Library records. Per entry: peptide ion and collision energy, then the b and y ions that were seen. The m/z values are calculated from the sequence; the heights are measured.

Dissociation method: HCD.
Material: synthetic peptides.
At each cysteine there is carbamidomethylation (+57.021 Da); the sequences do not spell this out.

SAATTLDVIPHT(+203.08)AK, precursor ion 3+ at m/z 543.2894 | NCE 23
147.113 Th, 2 = y1
159.076 Th, 100 = b2
218.150 Th, 2 = y2
230.114 Th, 34 = b3
330.172 Th, 1 = y4 2+
331.161 Th, 15 = b4
378.698 Th, 10 = y5 2+
432.209 Th, 4 = b5
435.240 Th, 2 = y6 2+
484.774 Th, 4 = y7 2+
522.277 Th, 1 = y3
542.288 Th, 11 = y8 2+
545.293 Th, 3 = b6
598.830 Th, 32 = y9 2+
649.354 Th, 31 = y10 2+
660.320 Th, 4 = b7
699.877 Th, 39 = y11 2+
735.396 Th, 68 = y12 2+
741.378 Th, 10 = b13 2+
756.389 Th, 40 = y5
759.388 Th, 4 = b8
770.914 Th, 2 = y13 2+
869.473 Th, 7 = y6
872.472 Th, 7 = b9
968.541 Th, 3 = y7
969.525 Th, 1 = b10
1083.568 Th, 7 = y8
1196.652 Th, 15 = y9

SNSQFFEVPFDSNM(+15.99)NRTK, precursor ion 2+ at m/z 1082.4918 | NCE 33
202.082 Th, 20 = b2
289.114 Th, 9 = b3
404.262 Th, 2 = y3
417.173 Th, 13 = b4
518.305 Th, 4 = y4
564.241 Th, 16 = b5
613.285 Th, 5 = y10 2+
662.819 Th, 3 = y11 2+
711.310 Th, 6 = b6
779.383 Th, 2 = y6
800.875 Th, 3 = y13 2+
840.352 Th, 9 = b7
866.415 Th, 24 = y7
874.409 Th, 3 = y14 2+
939.421 Th, 7 = b8
981.442 Th, 5 = y8
981.954 Th, 1 = y16 2+
1128.510 Th, 4 = y9
1225.563 Th, 100 = y10
1324.631 Th, 15 = y11
1453.674 Th, 7 = y12
1600.742 Th, 6 = y13

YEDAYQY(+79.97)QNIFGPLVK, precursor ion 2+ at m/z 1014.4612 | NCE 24
147.113 Th, 17 = y1
246.181 Th, 15 = y2
293.113 Th, 22 = b2
408.140 Th, 43 = b3
456.318 Th, 32 = y4
479.177 Th, 51 = b4
513.340 Th, 98 = y5
642.241 Th, 38 = b5
660.408 Th, 100 = y6
693.844 Th, 19 = y11 2+
770.299 Th, 32 = b6
773.492 Th, 21 = y7
775.376 Th, 68 = y12 2+
810.895 Th, 14 = y13 2+
868.408 Th, 31 = y14 2+
887.535 Th, 39 = y8
1013.329 Th, 16 = b7
1015.594 Th, 46 = y9
1141.387 Th, 12 = b8
1255.430 Th, 10 = b9
1258.623 Th, 84 = y10
1368.514 Th, 36 = b10
1386.682 Th, 65 = y11
1515.583 Th, 18 = b11
1549.745 Th, 44 = y12

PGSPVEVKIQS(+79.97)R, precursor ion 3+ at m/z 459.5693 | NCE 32
155.081 Th, 100 = b2
175.119 Th, 49 = y1
242.114 Th, 76 = b3
339.166 Th, 18 = b4
438.235 Th, 45 = b5
470.237 Th, 18 = y7 2+
567.277 Th, 81 = b6
583.260 Th, 10 = y4
666.346 Th, 21 = b7
711.355 Th, 12 = y5